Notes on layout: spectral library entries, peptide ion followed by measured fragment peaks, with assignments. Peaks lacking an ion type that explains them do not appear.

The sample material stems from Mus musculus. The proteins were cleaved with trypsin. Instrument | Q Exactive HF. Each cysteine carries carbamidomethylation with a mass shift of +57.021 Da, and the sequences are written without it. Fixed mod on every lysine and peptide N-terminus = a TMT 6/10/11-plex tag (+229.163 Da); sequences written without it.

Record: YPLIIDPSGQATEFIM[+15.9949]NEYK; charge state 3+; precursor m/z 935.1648
101.072|7 [imm. Q]
120.081|21 [imm. F]
183.150|7 [int(PL-CO)]
185.092|14 [int(PS)]
211.144|11 [int(PL)]
213.087|6 [int(DP)]
230.170|89 [cleaved tag]
231.098|10 [int(TE)]
324.228|7 [int(PLI)]
365.239|18 [a1]
370.172|22 [int(PSGQ)]
376.276|61 [y1]
393.234|63 [b1]
490.286|8 [b2]
539.340|49 [y2]
552.341|7 [int(PLIID)]
575.377|11 [a3]
603.372|52 [b3]
650.372|10 [y3-H2O]
668.383|17 [y3]
688.460|16 [a4]
716.456|67 [b4]
782.426|27 [y4]
829.540|34 [b5]
865.463|34 [y5-CH4SO]
929.459|8 [y5]
944.567|100 [b6]
978.548|15 [y6-CH4SO]
1125.614|9 [y7-CH4SO]
Confidence: 99%